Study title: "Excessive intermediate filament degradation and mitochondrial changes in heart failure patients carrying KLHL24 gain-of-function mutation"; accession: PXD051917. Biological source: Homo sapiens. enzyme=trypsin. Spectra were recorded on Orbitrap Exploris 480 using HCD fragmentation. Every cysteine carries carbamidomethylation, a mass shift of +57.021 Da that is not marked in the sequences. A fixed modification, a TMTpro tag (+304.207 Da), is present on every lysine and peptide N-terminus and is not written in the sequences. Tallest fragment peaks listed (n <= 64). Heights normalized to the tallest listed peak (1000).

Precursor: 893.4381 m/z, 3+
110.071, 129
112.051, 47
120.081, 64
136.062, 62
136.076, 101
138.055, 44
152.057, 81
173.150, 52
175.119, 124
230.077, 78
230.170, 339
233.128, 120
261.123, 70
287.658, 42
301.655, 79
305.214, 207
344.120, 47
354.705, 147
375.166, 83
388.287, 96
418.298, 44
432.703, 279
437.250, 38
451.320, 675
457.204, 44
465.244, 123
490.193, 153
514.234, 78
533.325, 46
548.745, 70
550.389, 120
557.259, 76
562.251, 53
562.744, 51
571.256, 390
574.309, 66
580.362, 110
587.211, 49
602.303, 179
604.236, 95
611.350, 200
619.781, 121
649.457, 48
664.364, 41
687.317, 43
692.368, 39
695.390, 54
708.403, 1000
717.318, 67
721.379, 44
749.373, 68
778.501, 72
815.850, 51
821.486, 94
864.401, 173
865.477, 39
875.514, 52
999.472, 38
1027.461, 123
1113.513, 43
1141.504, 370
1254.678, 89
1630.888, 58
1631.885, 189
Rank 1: CHFDYNPYNDNLIPCK
Probability: 99%
Not ruled out: -
PTMs: only the fixed ones | Elemental formula: C107[13C]14H178N26[15N]4O34S2 | Mass error: +0.4 ppm | Intensity explained: 73% | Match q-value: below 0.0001 | From protein: Protein PALS2 (PALS2, Q9NZW5) | Residues: 222-237 | Taxon: Homo sapiens
Labelled peaks:
* 110.07 = H immonium
* 120.08 = F immonium
* 136.08 = Y immonium
* 230.08 = internal ND
* 233.13 = internal PY-CO
* 261.12 = internal PY
* 301.66 = b2++
* 305.21 = intact tag
* 344.12 = internal NDN
* 354.71 = y3++
* 375.17 = internal YNP
* 432.70 = b4++
* 437.25 = a1
* 451.32 = y1
* 457.20 = internal NDNL
* 465.24 = b1
* 490.19 = internal DYNP
* 514.23 = b5++
* 562.25 = b6-H2O++
* 562.74 = b6-NH3++
* 571.26 = b6++
* 574.31 = a2
* 602.30 = b2
* 604.24 = internal PYNDN
* 611.35 = y2
* 619.78 = b7++
* 708.40 = y3
* 717.32 = internal PYNDNL
* 721.38 = a3
* 749.37 = b3
* 815.85 = b10++
* 821.49 = y4
* 864.40 = b4
* 999.47 = a5
* 1027.46 = b5
* 1113.51 = a6
* 1141.50 = b6